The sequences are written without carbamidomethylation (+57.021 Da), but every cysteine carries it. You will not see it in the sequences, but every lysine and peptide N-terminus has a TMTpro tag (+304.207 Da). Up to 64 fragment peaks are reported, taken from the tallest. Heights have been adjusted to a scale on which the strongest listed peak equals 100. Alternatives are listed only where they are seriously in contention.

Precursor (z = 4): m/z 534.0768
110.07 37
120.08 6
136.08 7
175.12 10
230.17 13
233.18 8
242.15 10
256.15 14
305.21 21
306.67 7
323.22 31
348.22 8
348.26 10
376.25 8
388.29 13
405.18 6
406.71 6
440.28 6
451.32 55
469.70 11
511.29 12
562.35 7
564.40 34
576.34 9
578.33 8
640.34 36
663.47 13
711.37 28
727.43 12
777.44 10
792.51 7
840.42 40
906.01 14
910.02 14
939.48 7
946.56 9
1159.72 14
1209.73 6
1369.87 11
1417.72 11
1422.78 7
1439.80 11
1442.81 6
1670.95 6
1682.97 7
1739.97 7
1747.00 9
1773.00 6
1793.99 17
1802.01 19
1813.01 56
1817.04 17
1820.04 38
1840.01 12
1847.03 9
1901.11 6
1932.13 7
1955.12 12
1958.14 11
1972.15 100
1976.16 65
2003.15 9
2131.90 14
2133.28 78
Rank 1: RDSTPIKFEK
Estimated probability: 0.90
Lower-ranked matches: none in contention
Mods: only the fixed ones; Error: +0.3 ppm; Intensity explained: 20%; Source protein: Protocadherin Fat 3 (Fat3, Q8R508); Protein's organism: Rattus norvegicus; Observed mass: 2132.278 Da; Residues whose order the peaks leave open: R1-D2, S3-T4, P5-I6, F8-E9
Ions assigned:
imm F 120.08
tag ion 305.21
y1 451.32
y2-H2O 562.35
b2 576.34
y3 727.43
y4 1159.72
y6 1369.87
b9 1682.97
precursor 2133.28

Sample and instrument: The sample was taken from Rattus norvegicus. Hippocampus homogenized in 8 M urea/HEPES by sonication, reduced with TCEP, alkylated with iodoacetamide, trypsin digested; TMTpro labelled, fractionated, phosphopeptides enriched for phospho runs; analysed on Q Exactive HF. Sample conditions: material: hippocampus; time: aged (70 weeks old at start); tmt mix: ethanol gavage and water gavage rats; fraction: 11. Peptides were generated by digestion with trypsin. What were the spectra measured on? Q Exactive HF.